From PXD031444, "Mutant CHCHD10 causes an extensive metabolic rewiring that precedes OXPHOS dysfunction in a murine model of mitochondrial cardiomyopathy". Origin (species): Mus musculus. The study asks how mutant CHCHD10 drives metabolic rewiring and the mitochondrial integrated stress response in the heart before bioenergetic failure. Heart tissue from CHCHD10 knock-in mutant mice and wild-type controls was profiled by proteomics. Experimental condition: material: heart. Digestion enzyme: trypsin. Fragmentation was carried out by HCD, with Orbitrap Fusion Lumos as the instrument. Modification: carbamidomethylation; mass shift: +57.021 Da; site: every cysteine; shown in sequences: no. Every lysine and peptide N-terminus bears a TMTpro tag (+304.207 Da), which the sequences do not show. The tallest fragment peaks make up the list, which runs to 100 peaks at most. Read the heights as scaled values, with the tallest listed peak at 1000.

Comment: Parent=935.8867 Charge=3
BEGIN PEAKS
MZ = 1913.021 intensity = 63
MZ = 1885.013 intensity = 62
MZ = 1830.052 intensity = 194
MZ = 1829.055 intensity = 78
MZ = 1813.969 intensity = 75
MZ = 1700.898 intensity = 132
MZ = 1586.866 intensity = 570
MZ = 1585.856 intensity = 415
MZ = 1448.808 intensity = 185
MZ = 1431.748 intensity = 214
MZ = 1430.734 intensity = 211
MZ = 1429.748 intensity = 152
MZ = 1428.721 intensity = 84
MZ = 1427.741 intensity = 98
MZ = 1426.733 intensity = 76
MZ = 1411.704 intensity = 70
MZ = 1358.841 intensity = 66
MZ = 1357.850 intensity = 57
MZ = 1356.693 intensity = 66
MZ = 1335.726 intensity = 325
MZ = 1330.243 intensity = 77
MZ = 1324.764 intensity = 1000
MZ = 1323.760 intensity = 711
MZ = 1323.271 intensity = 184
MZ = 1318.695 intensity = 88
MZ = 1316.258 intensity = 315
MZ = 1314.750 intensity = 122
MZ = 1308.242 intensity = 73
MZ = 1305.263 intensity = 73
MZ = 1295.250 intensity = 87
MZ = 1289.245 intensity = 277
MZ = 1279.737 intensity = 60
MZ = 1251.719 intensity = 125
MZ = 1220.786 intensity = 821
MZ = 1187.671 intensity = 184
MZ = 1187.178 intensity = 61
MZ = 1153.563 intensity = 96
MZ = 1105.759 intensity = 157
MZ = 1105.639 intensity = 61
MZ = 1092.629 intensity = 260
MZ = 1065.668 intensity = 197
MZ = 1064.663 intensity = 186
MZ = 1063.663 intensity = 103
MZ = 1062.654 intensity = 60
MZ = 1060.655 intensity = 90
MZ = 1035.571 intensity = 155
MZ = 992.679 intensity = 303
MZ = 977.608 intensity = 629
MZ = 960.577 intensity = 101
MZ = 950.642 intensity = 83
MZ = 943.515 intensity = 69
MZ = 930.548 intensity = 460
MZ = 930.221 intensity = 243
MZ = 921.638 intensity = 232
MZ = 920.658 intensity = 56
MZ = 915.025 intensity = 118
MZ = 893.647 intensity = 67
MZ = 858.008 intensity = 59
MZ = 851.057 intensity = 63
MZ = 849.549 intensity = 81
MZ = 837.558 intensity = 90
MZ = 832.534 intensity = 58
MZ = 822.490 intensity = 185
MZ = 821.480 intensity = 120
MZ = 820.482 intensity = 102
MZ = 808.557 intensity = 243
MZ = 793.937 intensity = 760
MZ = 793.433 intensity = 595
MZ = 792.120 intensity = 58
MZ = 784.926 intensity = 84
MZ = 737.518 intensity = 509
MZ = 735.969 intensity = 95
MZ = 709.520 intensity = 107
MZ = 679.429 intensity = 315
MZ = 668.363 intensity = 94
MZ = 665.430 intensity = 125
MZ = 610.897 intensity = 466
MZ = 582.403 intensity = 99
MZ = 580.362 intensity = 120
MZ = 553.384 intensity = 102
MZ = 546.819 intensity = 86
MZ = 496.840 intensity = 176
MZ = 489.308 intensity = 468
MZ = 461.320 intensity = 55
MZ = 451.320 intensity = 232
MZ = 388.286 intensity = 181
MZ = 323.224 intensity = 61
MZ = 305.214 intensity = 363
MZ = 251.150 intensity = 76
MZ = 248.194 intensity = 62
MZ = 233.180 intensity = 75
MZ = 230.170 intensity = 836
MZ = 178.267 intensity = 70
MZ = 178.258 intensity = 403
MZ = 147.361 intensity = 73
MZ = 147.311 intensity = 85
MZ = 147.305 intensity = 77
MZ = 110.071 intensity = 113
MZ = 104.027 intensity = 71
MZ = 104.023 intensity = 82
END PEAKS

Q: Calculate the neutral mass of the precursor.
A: 2804.638 Da, found by subtracting 1.00728 from the m/z and multiplying the difference by 3.

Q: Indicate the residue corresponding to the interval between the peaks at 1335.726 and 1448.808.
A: Taking the difference yields 113.082, in agreement with leucine or isoleucine (L/I), residue mass 113.084.

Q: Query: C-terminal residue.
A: Lysine (K)

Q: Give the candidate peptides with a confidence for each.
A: KALAIDHLNEDQLREK, very high

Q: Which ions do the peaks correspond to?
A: 110.071 = imm(H), 251.150 = internal HL, 305.214 = cleaved tag, 451.320 = y1, 461.320 = b3 2+, 489.308 = y5 2+, 496.840 = b4 2+, 546.819 = y6 2+, 553.384 = b5 2+, 580.362 = y2, 610.897 = b6 2+, 668.363 = y8 2+, 679.429 = b7 2+, 709.520 = a1, 735.969 = b8 2+, 737.518 = b1, 784.926 = y10-NH3 2+, 793.433 = y10 2+, 793.937 = y10 2+ 13C, 808.557 = b2, 832.534 = y4-NH3, 849.549 = y4, 893.647 = a3, 915.025 = b11 2+, 921.638 = b3, 930.221 = prec-NH3 3+, 930.548 = prec-NH3 3+ 13C, 960.577 = y5-NH3, 977.608 = y5, 992.679 = b4, 1092.629 = y6, 1105.759 = b5, 1220.786 = b6, 1318.695 = y8-NH3, 1335.726 = y8, 1357.850 = b7, 1448.808 = y9, 1585.856 = y10, 1586.866 = y10 13C, 1700.898 = y11, 1813.969 = y12, 1829.055 = b11, 1885.013 = y13

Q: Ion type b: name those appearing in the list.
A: b1, b2, b3, b4, b5, b6, b7, b8 and b11.

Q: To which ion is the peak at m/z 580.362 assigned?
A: Assignment for m/z 580.362: y2, i.e. the last 2 residues (EK), charge 1+.

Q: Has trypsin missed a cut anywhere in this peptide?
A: The peptide has 2, after K1 and R14.

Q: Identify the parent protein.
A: Troponin T, cardiac muscle (Tnnt2, P50752), residues 230 to 245.